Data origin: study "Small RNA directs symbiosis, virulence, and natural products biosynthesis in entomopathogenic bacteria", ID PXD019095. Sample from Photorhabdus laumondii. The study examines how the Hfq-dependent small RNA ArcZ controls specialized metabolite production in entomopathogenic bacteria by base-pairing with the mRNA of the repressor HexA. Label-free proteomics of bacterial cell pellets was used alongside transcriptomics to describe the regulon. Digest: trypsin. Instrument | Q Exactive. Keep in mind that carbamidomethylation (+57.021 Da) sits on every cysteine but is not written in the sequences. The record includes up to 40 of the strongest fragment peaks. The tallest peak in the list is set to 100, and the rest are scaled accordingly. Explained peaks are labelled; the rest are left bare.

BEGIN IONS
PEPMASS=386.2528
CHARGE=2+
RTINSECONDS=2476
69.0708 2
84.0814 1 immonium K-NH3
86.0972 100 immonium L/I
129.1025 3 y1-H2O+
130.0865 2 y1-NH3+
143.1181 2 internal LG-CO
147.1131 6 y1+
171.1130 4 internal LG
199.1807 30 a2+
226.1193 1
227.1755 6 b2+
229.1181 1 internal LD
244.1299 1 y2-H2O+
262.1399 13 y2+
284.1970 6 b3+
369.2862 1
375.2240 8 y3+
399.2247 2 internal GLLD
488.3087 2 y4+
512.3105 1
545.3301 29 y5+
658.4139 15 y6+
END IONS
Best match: ILGLLDK 99%
Calculated monoisotopic mass: 770.4902 Da; Bonds covered: 6 of 6; Residues the ladder does not order: none